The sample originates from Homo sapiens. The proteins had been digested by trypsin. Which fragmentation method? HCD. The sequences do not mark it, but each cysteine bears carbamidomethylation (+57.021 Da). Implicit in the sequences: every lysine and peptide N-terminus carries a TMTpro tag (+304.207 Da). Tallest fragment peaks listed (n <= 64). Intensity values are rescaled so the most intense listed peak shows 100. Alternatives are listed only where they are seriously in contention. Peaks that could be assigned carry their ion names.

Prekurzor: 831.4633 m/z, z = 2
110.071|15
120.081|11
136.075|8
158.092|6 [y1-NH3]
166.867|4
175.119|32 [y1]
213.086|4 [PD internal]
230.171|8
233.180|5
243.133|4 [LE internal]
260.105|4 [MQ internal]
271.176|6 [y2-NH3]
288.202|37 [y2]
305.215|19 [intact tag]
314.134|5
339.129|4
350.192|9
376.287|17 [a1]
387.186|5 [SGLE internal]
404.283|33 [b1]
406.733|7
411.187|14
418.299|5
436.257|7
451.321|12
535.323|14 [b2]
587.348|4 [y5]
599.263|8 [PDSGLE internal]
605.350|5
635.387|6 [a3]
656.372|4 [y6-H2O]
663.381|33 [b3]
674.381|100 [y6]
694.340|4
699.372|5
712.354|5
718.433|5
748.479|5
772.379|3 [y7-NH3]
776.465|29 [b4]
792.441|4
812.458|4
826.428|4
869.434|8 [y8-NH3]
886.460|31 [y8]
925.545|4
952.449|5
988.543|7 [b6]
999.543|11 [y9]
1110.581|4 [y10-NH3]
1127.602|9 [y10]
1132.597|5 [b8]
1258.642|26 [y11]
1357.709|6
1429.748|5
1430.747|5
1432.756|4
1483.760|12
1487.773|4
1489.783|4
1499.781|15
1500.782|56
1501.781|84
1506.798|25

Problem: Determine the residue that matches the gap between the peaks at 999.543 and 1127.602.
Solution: The interval measures 128.059 and matches glutamine (Q), residue mass 128.059.

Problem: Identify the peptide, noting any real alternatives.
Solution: VMQLPDSGLEIR - 0.99

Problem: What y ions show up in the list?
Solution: y1, y2, y5, y6, y8, y9, y10 and y11.

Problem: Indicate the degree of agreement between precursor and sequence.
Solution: The theoretical value, m/z 831.4644, yields a relative error of -1.3 ppm.

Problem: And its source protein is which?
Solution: Putative segment polarity protein dishevelled homolog DVL1P1 (DVL1P1, P54792), residues 396 to 407 (not unique: other genes encoding it, 1).